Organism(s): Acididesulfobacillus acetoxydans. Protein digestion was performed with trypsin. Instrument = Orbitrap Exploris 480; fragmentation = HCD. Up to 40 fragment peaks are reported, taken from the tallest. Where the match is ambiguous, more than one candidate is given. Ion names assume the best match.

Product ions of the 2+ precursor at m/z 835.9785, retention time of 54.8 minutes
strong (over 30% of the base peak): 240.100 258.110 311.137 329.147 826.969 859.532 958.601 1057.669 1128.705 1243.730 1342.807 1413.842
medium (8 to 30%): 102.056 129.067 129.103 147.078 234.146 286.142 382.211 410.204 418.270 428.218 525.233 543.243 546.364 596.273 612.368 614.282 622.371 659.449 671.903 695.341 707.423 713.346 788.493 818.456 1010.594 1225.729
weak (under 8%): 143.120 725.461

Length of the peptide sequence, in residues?
The peptide is 16 residues long.

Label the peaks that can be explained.
234.146 y2 +SK
418.270 y4 +AI
546.364 y5 +K
659.449 y6 +L
788.493 y7 +E
859.532 y8 +A
958.601 y9 +V
1057.669 y10 +V
1128.705 y11 +A
1243.730 y12 +D
622.371 y12^2
1342.807 y13 +V
671.903 y13^2
1413.842 y14 +A
707.423 y14^2
258.110 b2 +EQ
329.147 b3 +A
428.218 b4 +V
543.243 b5 +D
614.282 b6 +A
713.346 b7 +V
129.103 y1-H2O
1225.729 y12-H2O
240.100 b2-H2O
311.137 b3-H2O
410.204 b4-H2O
525.233 b5-H2O
596.273 b6-H2O
695.341 b7-H2O
102.056 a1
826.969 parent-H2O^2
286.142 internal-AVD

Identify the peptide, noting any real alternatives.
{"EQAVDAVVAELKAISK": "99%"}